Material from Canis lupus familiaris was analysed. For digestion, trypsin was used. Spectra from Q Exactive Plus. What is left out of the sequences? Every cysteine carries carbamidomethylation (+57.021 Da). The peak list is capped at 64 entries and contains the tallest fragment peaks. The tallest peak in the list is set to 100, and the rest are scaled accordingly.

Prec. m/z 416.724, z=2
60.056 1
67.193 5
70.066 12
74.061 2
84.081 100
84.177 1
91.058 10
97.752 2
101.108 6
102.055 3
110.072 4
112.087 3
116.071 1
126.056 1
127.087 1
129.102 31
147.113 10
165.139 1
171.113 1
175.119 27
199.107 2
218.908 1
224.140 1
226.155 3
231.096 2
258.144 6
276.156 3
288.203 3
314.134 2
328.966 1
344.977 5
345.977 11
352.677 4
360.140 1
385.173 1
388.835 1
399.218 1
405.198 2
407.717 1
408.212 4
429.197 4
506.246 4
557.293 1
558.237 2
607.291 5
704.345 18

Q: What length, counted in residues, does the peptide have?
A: 7 residues.

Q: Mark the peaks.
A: {"147.113": "y1", "276.156": "y2", "405.198": "y3", "506.246": "y4", "607.291": "y5", "704.345": "y6", "352.677": "y6++", "226.155": "b2", "557.293": "b5", "129.102": "y1-H2O", "258.144": "y2-H2O", "101.108": "a1", "407.717": "parent-H2O++", "408.212": "parent-NH3++", "360.140": "TEE internal", "429.197": "PTTE internal", "558.237": "PTTEE internal", "70.066": "immonium P", "74.061": "immonium T", "84.081": "immonium K-NH3", "102.055": "immonium E"}

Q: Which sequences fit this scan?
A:
1. KPTTEEK | 99%

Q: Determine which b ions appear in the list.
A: b2 and b5.